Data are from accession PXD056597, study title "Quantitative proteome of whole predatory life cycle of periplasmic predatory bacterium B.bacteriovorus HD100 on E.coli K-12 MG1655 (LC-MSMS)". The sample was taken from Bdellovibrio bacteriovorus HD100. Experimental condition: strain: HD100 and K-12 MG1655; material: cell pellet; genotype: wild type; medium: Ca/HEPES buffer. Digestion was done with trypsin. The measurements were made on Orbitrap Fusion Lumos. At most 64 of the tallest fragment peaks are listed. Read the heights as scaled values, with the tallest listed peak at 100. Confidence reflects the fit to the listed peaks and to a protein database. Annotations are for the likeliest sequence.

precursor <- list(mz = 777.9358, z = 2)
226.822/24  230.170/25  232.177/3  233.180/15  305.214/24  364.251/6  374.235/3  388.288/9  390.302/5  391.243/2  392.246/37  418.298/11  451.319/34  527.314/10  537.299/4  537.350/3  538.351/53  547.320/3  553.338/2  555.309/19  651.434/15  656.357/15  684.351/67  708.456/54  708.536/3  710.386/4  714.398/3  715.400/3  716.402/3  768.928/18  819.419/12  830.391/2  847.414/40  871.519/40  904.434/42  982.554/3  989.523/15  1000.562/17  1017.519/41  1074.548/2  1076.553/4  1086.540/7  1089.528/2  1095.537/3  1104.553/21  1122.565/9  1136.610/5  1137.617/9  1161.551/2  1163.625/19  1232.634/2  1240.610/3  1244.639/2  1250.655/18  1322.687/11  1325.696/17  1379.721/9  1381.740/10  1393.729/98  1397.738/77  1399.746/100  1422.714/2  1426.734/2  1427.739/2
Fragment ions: 451.319 y1, 538.351 y2, 651.434 y3, 708.456 y4, 871.519 y5, 1000.562 y6, 1163.625 y7, 392.246 b1, 555.309 b2, 684.351 b3, 847.414 b4, 904.434 b5, 1017.519 b6, 1104.553 b7, 982.554 y6-H2O, 537.299 b2-H2O, 1086.540 b7-H2O, 364.251 a1, 527.314 a2, 656.357 a3, 819.419 a4, 989.523 a6, 1076.553 a7, 768.928 precursor-H2O++, 305.214 tag ion
Leading candidate: [TMTpro]-SYEYGLSK[TMTpro], confident
Modified residues: a TMTpro tag on the N-terminus and a TMTpro tag on K8
Chemical formula: C59[13C]14H113N11[15N]4O21
Precursor error: -1.0 ppm
Explained intensity: 55%
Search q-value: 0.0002
Measured neutral mass: 1553.857 Da
Residues whose order the peaks leave open: none